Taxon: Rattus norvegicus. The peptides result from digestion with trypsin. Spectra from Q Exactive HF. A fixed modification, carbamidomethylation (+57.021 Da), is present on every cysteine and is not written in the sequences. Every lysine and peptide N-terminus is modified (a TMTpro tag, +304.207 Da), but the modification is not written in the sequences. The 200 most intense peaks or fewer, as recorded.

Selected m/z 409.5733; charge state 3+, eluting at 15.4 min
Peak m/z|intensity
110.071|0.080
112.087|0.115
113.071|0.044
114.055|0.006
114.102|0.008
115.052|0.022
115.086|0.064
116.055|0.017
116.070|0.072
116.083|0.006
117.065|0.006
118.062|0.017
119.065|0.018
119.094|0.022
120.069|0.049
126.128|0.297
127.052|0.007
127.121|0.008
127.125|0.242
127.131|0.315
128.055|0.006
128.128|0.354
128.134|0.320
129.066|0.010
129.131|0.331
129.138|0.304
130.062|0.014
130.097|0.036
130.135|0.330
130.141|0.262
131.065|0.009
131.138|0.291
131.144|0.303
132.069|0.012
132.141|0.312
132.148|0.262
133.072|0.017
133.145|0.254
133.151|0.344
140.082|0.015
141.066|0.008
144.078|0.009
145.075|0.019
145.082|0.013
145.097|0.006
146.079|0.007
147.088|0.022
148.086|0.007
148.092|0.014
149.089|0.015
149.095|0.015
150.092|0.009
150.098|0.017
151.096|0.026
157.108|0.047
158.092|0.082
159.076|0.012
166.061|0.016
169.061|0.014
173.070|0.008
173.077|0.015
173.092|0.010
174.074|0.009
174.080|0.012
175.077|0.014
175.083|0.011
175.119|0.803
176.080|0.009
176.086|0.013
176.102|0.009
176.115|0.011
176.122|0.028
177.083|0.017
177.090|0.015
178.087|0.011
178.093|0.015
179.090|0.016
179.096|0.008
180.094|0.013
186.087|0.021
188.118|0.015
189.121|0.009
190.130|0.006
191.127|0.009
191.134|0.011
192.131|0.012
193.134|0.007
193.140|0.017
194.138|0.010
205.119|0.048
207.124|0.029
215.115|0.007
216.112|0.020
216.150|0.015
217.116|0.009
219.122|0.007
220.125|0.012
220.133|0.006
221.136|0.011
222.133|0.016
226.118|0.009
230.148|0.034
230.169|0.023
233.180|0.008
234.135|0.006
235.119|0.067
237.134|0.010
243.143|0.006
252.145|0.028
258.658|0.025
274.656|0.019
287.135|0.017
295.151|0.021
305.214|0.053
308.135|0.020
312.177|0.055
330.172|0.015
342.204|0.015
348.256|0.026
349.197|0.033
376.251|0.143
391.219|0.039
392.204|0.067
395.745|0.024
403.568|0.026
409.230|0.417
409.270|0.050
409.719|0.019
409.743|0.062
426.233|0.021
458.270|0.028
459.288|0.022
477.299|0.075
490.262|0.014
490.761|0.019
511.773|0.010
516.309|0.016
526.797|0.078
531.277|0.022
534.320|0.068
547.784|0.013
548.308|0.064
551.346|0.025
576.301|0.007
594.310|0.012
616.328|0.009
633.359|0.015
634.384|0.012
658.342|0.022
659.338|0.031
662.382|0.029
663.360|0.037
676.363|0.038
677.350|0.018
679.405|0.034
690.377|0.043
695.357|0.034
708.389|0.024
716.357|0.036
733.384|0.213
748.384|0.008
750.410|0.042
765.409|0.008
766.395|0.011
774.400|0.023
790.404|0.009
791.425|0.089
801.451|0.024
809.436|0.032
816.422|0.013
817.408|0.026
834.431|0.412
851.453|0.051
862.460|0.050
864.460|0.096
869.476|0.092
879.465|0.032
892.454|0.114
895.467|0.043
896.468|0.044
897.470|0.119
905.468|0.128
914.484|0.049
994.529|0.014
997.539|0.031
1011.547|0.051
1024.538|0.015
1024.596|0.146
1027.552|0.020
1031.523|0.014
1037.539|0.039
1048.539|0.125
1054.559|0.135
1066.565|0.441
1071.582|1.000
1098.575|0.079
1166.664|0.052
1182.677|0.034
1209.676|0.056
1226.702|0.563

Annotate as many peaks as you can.
175.12: y_1
312.18: y_2
205.12: y_3++
750.41: y_6
851.45: y_7
426.23: y_7++
376.25: b_1
477.30: b_2
534.32: b_3
662.38: b_4
458.27: b_6++
526.80: b_7++
157.11: y_1-H2O
158.09: y_1-NH3
295.15: y_2-NH3
391.22: y_3-H2O
392.20: y_3-NH3
548.31: y_4-NH3
274.66: y_4-NH3++
676.36: y_5-NH3
733.38: y_6-NH3
834.43: y_7-NH3
459.29: b_2-H2O
516.31: b_3-H2O
801.45: b_5-NH3
348.26: a_1
634.38: a_4
403.57: precursor-H2O+++
1226.70: precursor
287.14: internal TGQ
110.07: imm(H)
112.09: imm(R-NH3)
305.21: tag ion
126.13: reporter ion
127.12: reporter ion
127.13: reporter ion
127.13: reporter ion
128.13: reporter ion
128.13: reporter ion
129.13: reporter ion
129.14: reporter ion
130.14: reporter ion
130.14: reporter ion
131.14: reporter ion
131.14: reporter ion
132.14: reporter ion
132.15: reporter ion
133.15: reporter ion
133.15: reporter ion

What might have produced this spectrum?
ATGQRPHR (prob. 0.99)

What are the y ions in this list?
y1, y2, y3, y6 and y7.